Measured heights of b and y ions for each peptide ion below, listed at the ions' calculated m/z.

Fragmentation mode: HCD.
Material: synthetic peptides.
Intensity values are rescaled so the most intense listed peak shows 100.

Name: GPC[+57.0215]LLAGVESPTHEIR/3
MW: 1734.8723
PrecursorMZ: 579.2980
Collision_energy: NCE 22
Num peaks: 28
155.081 8 b(2)
175.119 1 y(1)
288.203 4 y(2)
315.112 30 b(3)
376.706 6 y(6)++
420.222 17 y(7)++
428.196 20 b(4)
484.743 7 y(8)++
534.278 8 y(9)++
541.280 22 b(5)
554.305 3 y(4)
562.788 66 y(10)++
598.307 100 y(11)++
612.317 16 b(6)
654.849 94 y(12)++
655.352 30 y(5)
669.339 4 b(7)
711.391 63 y(13)++
724.846 2 b(14)++
752.405 10 y(6)
768.407 4 b(8)
791.406 46 y(14)++
839.437 6 y(7)
897.450 5 b(9)
968.480 7 y(8)
984.482 1 b(10)
1124.569 1 y(10)
1195.607 1 y(11)

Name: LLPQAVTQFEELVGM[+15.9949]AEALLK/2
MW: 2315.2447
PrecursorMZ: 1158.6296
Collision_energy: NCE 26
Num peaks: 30
147.113 1 y(1)
227.175 1 b(2)
260.197 4 y(2)
373.281 3 y(3)
444.318 6 y(4)
452.287 2 b(4)
523.324 8 b(5)
573.361 3 y(5)
622.392 12 b(6)
644.398 5 y(6)
723.440 3 b(7)
791.433 3 y(7)
848.455 26 y(8)
851.499 4 b(8)
947.523 10 y(9)
998.567 3 b(9)
1045.546 100 y(19)++
1060.607 8 y(10)
1102.088 3 y(20)++
1127.609 2 b(10)
1189.650 6 y(11)
1256.652 4 b(11)
1318.692 14 y(12)
1369.736 3 b(12)
1465.761 15 y(13)
1468.805 2 b(13)
1593.819 8 y(14)
1694.867 21 y(15)
1793.935 6 y(16)
1864.973 4 y(17)

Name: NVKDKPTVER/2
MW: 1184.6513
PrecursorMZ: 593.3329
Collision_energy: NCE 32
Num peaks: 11
175.119 63 y(1)
214.119 12 b(2)
403.230 8 y(3)
422.730 6 y(7)++
457.241 31 b(4)
486.777 42 y(8)++
536.311 27 y(9)++
601.330 88 y(5)
729.425 73 y(6)
844.452 100 y(7)
972.547 56 y(8)

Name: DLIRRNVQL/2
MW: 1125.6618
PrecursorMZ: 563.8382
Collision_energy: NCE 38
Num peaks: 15
132.102 15 y(1)
229.118 34 b(2)
260.160 6 y(2)
327.706 10 b(5)++
384.727 22 b(6)++
393.241 8 y(6)++
434.262 12 b(7)++
449.783 86 y(7)++
498.291 17 b(8)++
498.303 17 b(4)
506.325 100 y(8)++
629.373 11 y(5)
768.448 33 b(6)
867.516 6 b(7)
898.558 6 y(7)

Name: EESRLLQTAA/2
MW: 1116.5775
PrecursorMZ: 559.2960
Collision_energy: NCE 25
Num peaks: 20
161.092 51 y(2)
259.092 10 b(2)
262.140 41 y(3)
308.158 1 b(5)++
346.124 1 b(3)
364.701 2 b(6)++
390.198 16 y(4)
428.730 32 b(7)++
479.254 94 b(8)++
502.226 6 b(4)
503.282 2 y(5)
514.772 37 b(9)++
615.310 12 b(5)
728.394 55 b(6)
772.468 3 y(7)
856.452 100 b(7)
859.500 17 y(8)
957.500 57 b(8)
988.542 1 y(9)
1028.537 5 b(9)

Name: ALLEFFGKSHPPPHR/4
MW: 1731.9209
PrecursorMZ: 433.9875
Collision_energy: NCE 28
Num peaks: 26
175.119 17 y(1)
185.128 31 b(2)
205.119 2 y(3)++
253.645 17 y(4)++
298.213 1 b(3)
302.172 73 y(5)++
312.178 1 y(2)
370.701 4 y(6)++
387.209 6 y(10)+++
409.231 18 y(3)
414.217 4 y(7)++
436.232 23 y(11)+++
478.265 6 y(8)++
479.246 14 y(12)+++
506.283 39 y(4)
506.775 40 y(9)++
516.940 36 y(13)+++
554.635 4 y(14)+++
580.310 48 y(10)++
603.336 91 y(5)
653.844 100 y(11)++
718.365 46 y(12)++
740.395 12 y(6)
774.907 4 y(13)++
827.427 10 y(7)
1012.544 3 y(9)

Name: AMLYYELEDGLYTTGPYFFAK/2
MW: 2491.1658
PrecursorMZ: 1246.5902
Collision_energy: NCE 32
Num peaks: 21
147.113 12 y(1)
203.085 78 b(2)
218.150 30 y(2)
316.169 100 b(3)
365.218 48 y(3)
479.232 24 b(4)
512.287 23 y(4)
642.296 16 b(5)
771.338 25 b(6)
772.403 45 y(6)
829.424 90 y(7)
884.422 14 b(7)
930.472 54 y(8)
1031.520 91 y(9)
1194.583 85 y(10)
1307.667 22 y(11)
1364.688 60 y(12)
1479.715 47 y(13)
1608.758 45 y(14)
1721.842 30 y(15)
1850.885 13 y(16)

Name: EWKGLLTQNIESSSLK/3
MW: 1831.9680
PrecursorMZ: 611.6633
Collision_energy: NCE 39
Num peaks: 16
147.113 58 y(1)
260.197 27 y(2)
347.229 30 y(3)
434.261 31 y(4)
501.246 11 b(4)
521.293 78 y(5)
614.330 21 b(5)
650.336 100 y(6)
727.414 14 b(6)
763.420 30 y(7)
828.461 5 b(7)
877.463 32 y(8)
956.520 3 b(8)
1005.521 5 y(9)
1070.563 4 b(9)
1106.569 2 y(10)

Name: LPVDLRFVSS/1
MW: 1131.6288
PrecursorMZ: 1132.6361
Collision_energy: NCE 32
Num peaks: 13
211.144 3 b(2)
310.213 1 b(3)
425.239 8 b(4)
538.324 2 b(5)
595.320 3 y(5)
694.425 9 b(6)
708.404 100 y(6)
823.431 3 y(7)
841.493 2 b(7)
922.499 1 y(8)
940.561 3 b(8)
1019.552 2 y(9)
1027.594 4 b(9)

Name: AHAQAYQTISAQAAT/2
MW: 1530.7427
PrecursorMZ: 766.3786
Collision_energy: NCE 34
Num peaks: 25
120.066 30 y(1)
191.103 18 y(2)
209.103 100 b(2)
280.140 58 b(3)
385.683 26 b(7)++
390.198 8 y(4)
408.199 58 b(4)
436.206 70 b(8)++
461.235 10 y(5)
479.236 89 b(5)
492.749 10 b(9)++
536.265 30 b(10)++
571.783 7 b(11)++
635.812 6 b(12)++
642.299 83 b(6)
671.331 17 b(13)++
770.358 90 b(7)
871.406 83 b(8)
984.490 42 b(9)
1053.521 28 y(10)
1071.522 18 b(10)
1124.558 20 y(11)
1142.559 16 b(11)
1270.617 9 b(12)
1341.655 2 b(13)